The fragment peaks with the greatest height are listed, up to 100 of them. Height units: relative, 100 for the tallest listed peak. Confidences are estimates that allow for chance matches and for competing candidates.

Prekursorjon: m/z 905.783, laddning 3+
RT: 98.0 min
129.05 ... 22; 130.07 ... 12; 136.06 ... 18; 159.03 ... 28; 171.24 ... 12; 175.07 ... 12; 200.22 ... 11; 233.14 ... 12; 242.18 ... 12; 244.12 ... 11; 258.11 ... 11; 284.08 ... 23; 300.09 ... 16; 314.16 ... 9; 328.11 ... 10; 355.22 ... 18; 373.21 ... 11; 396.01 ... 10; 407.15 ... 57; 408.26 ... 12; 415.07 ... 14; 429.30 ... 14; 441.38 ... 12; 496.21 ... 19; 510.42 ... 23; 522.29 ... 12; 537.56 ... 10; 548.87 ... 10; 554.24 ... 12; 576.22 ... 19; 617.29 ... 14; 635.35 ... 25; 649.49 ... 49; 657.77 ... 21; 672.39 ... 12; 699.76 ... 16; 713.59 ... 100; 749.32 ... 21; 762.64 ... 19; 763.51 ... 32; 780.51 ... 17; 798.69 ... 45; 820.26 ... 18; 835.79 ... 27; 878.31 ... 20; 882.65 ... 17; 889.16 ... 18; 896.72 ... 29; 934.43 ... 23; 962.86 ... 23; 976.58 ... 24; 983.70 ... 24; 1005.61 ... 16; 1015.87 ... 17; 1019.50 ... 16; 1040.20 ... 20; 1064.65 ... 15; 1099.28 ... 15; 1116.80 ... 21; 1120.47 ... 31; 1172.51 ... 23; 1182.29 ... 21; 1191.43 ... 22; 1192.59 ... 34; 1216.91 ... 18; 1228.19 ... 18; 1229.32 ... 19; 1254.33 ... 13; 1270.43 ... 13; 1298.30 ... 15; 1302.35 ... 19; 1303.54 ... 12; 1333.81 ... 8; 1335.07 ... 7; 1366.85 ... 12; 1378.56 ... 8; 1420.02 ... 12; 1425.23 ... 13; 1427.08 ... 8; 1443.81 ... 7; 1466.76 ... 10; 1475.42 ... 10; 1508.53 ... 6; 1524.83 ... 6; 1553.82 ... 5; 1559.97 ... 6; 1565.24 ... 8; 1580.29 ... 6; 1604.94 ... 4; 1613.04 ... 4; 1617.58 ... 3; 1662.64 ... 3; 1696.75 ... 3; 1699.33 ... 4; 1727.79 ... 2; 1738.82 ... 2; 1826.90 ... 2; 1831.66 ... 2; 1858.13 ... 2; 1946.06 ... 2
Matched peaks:
407.15  y3 +PYK
522.29  y4 +D
820.26  y7 +NPS
934.43  y8 +N
1120.47  y9 +W
1191.43  y10 +A
1696.75  y14
1116.80  y18(2+)
1216.91  y20(2+) +AE
171.24  b2 +IG
284.08  b3 +L
355.22  b4 +A
1019.50  b9
510.42  b9(2+)
649.49  b11(2+) +MF
713.59  b12(2+) +Q
1524.83  b13 +V
798.69  b14(2+) +A
1005.61  b17(2+) +WNN
129.05  y1-18
882.65  b15-18(2+) or b8
136.06  imm. Y
159.03  imm. W
408.26  y3 isotope
Candidate: IGLAEELRHMFQVAWNNPSDPYK
Conf.: 99%
Mods: none
Monoisotopic mass: 2714.3275 Da
Bond coverage: 14 of 22
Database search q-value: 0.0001
Order taken from the database: I1-G2, E6-H9, M10-F11, P18-S19, P21-K23

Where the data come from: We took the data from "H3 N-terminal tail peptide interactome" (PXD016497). Sample species: Xenopus laevis. The study asks why the histone variant H3.3, and in particular its serine 31, is required for Xenopus gastrulation. Biotinylated H3.3 N-terminal tail peptides (wild type, S31A, phospho-mimic S31D) were used as baits in pull-downs from interphase or mitotic Xenopus egg extracts to identify proteins attracted or repelled by the S31 change. Sample details: material: egg extract; extract: biotinylated H3.3 N-terminal tail peptide pull-down, streptavidin beads. The peptides come from proteins digested with trypsin. How were the spectra acquired? On Orbitrap Fusion, using HCD. Fragment tolerance: 0.5 m/z.